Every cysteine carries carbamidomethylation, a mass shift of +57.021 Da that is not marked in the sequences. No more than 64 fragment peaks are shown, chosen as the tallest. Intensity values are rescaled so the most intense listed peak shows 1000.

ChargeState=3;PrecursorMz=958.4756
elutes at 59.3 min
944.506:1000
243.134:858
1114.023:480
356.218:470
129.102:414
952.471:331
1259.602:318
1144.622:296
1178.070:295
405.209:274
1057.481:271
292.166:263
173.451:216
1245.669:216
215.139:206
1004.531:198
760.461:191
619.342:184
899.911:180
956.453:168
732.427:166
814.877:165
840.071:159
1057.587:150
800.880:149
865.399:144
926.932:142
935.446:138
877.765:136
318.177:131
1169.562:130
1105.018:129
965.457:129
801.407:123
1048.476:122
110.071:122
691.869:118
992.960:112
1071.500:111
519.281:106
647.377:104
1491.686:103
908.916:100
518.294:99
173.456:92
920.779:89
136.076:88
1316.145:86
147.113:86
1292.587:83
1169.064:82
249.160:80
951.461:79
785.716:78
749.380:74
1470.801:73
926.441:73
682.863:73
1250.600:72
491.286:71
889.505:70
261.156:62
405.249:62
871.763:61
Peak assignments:
y1 +K: 147.113
y2 +N: 261.156
y3 +G: 318.177
y4 +S: 405.209
y5 +L: 518.294
y6 +T: 619.342
y7 +I: 732.427
y9 +PD: 944.506
y10 +L: 1057.587
y11 +S: 1144.622
y12 +T: 1245.669
y13 2+ +H: 691.869
y14 2+ +D: 749.380
y17 2+ +QED: 935.446
y18 2+ +D: 992.960
y19 2+ +E: 1057.481
y20 2+ +I: 1114.023
y21 2+ +K: 1178.070
y22 2+ +Y: 1259.602
y22 3+: 840.071
y23 2+ +I: 1316.145
y23 3+: 877.765
y24 3+ +E: 920.779
b2 +IE: 243.134
b3 +I: 356.218
b4 +Y: 519.281
b5 +K: 647.377
b6 +I: 760.461
b7 +E: 889.505
b8 +D: 1004.531
b12: 1491.686
b13 2+ +H: 814.877
b14 2+ +T: 865.399
b15 2+ +S: 908.916
b16 2+ +L: 965.457
b18 2+ +PD: 1071.500
y1-H2O: 129.102
y13-H2O 2+: 682.863
y17-H2O 2+: 926.441
y17-NH3 2+: 926.932
y19-H2O 2+: 1048.476
y20-H2O 2+: 1105.018
y21-H2O 2+: 1169.064
y22-H2O 2+: 1250.600
b15-H2O 2+: 899.911
b16-H2O 2+: 956.453
b20-H2O 2+: 1169.562
a2: 215.139
a4: 491.286
parent-H2O 3+: 952.471
internal-YK: 292.166
internal-IYK: 405.249
immonium H: 110.071
immonium Y: 136.076
Putative peptide: IEIYKIEDQEDDHTSLPDITLSGNK 0.99
Mods: none
Mass error: +2.5 ppm
Explained intensity: 91%
Protein: Flagellar Assembly Protein A N-terminal region domain-containing protein (SMUL_1476, A0AA86ALC4)
Location: 101-125
Organism: Sulfurospirillum multivorans
Observed mass: 2872.405 Da

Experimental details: Species in the dataset: Sulfurospirillum multivorans and Sulfurospirillum cavolei NBRC 109482. Conditions of this sample: material: cells; extract: crude extract, short SDS gel cleanup. Digestion of the proteins employed trypsin. Note that the data were acquired on Orbitrap Fusion with HCD fragmentation.